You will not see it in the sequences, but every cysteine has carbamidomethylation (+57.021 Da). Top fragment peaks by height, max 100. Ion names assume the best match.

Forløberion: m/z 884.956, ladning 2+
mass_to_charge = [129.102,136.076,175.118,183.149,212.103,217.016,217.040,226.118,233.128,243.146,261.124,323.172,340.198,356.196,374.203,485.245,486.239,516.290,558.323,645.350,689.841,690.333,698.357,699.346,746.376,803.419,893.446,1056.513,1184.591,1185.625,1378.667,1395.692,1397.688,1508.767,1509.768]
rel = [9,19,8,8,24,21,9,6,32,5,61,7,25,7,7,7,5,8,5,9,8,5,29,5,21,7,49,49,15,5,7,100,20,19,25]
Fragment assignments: 1395.692 = y11 | 261.124 = b2 | 893.446 = y7 | 1056.513 = y8 | 233.128 = a2 | 698.357 = y11 2+ | 1509.768 = y12 M+1 | 340.198 = internal-PNK | 212.103 = internal-PN | 746.376 = y6 | 136.076 = Y immonium | 1508.767 = y12 | 1184.591 = y9 | 175.118 = y1 | 689.841 = y11-NH3 2+ | 516.290 = y4 | 803.419 = y13 2+ | 374.203 = b3 | 1378.667 = y11-NH3 | 356.196 = b3-H2O | 243.146 = internal-NK
Top hit: YPLPNKYFTENQVR (0.99)
Monoisotopic mass: 1767.8944 Da
Share of listed intensity explained: 81%
Cleavages seen: 9 of 13
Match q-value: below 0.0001
Protein match: Acetate kinase (ackA, Q8DS57)
Protein positions: 161-174
Neutral mass: 1767.897 Da
Order not fixed by the main ion series: P4-N5, T9-E10, N11-V13

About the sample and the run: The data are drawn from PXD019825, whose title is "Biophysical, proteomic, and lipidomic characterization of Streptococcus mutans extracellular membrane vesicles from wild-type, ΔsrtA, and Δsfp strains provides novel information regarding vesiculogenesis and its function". The sample material stems from Streptococcus mutans serotype C. Recorded for this sample: material: cytoplasmic membrane; medium: Terleckyj defined medium; genotype: srtA deletion. enzyme=trypsin. Mass spectrometer: Q Exactive HF.